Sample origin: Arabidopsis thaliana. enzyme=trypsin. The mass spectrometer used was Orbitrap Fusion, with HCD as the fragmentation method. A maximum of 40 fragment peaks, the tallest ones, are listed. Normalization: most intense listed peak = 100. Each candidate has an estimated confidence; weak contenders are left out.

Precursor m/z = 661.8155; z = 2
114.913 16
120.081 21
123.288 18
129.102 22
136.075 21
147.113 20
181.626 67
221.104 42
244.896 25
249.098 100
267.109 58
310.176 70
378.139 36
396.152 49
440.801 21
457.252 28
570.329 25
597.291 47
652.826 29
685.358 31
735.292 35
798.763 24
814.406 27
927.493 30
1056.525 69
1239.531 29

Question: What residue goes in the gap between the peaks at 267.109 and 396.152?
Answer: The separation is 129.043, consistent with glutamate (E) at residue mass 129.043.

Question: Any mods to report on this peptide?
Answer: No reportable modification.

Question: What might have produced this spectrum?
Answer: EHEIEDIFYK
Probability: 99%

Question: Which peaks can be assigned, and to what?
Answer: y1 (147.11), y2 (310.18), y4 (570.33), y5 (685.36), y6 (814.41), y7 (927.49), y8 (1056.53), y9²⁺ (597.29), b2 (267.11), b3 (396.15), y1-H2O (129.10), b2-H2O (249.10), b3-H2O (378.14), b6-H2O (735.29), Imm-F (120.08), Imm-Y (136.08)

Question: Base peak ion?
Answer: The signal at m/z 249.098 is annotated b2-H2O: the first 2 residues (EH), charge 1+ after loss of water.

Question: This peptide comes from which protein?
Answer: Serine/arginine-rich splicing factor SR34A (SR34A, A2RVS6), residues 20 to 29 (not unique: other genes encoding it, 1).

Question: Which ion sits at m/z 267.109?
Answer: m/z 267.109 is labelled b2, which refers to the first 2 residues (EH), charge 1+.

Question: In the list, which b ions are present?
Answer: b2 and b3.